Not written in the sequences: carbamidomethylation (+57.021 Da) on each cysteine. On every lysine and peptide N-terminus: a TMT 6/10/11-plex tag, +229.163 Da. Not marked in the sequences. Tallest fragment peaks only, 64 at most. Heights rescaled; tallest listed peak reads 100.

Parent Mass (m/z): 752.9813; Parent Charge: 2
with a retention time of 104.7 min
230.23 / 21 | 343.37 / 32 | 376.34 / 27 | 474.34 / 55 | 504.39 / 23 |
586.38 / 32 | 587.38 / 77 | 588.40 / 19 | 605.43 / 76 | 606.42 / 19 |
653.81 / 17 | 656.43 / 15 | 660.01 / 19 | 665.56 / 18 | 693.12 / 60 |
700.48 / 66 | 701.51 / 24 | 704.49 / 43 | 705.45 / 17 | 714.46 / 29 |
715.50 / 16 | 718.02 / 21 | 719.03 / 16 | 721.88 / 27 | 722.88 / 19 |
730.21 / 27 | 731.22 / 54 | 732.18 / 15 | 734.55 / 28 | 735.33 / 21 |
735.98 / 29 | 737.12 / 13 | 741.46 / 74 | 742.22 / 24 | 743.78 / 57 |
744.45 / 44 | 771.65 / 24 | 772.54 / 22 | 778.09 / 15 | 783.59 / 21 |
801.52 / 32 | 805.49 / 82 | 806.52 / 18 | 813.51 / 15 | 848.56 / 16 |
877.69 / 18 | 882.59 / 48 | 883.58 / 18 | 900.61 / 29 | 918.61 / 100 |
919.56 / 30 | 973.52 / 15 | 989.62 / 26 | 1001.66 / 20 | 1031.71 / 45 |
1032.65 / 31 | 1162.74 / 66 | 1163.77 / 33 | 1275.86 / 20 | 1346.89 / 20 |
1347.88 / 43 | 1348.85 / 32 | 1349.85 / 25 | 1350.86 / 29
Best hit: LMILTVTQK, very strong, 99%
Formula: C63[13C]8H127N13[15N]2O17S
Precursor error: +1.1 ppm
Cleavages seen: 8 of 8
Observed mass: 1503.948 Da
Identified fragments:
376.34  y1
504.39  y2
605.43  y3
704.49  y4
805.49  y5
918.61  y6
1031.71  y7
1162.74  y8
343.37  b1
474.34  b2
587.38  b3
700.48  b4
801.52  b5
900.61  b6
1001.66  b7
783.59  b5-H2O
882.59  b6-H2O
743.78  parent-H2O++
606.42  y3 13C
701.51  b4 13C
705.45  y4 13C
806.52  y5 13C
883.58  b6-H2O 13C
919.56  y6 13C
1032.65  y7 13C
1163.77  y8 13C

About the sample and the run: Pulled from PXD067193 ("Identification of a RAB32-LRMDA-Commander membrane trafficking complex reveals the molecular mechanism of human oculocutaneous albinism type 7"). Source organism: Homo sapiens. Conditions of this sample: material: GFP-trap pulldown from cultured cells; treatment: GFP-trap pull-down; method: TMT 10plex, high-pH fractionated, SPS-MS3, Proteome Discoverer result file. The proteins underwent trypsin digestion. Fragmentation: CID. The fragment scans are low resolution (about ±0.5 m/z).